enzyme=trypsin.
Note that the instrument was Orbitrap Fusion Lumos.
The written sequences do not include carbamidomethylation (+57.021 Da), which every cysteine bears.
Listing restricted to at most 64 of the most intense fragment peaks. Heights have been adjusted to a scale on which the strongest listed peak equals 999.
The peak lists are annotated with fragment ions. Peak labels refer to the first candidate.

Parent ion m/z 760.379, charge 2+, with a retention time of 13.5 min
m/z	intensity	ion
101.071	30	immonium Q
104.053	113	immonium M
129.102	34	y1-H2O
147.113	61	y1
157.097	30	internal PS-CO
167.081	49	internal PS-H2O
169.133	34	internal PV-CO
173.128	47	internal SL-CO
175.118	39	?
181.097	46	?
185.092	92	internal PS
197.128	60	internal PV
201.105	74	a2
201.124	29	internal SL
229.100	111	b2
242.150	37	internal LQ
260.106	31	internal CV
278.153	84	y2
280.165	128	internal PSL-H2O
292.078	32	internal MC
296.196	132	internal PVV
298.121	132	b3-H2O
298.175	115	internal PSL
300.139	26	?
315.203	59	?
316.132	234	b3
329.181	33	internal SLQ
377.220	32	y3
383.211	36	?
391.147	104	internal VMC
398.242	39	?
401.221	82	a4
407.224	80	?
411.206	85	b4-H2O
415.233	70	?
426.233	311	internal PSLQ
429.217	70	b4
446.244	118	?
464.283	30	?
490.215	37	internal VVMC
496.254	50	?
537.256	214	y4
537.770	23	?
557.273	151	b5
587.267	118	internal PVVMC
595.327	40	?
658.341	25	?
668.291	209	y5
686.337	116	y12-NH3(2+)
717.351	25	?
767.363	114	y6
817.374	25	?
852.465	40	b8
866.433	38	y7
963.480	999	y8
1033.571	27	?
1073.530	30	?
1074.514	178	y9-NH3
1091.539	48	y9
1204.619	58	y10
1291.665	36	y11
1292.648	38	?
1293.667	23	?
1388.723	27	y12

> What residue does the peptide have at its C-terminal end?
It is lysine (K).

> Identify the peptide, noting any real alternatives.
1) MPSLQPVVMCVMK - almost certain

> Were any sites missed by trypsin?
Zero missed sites.

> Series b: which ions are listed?
b2, b3, b4, b5 and b8.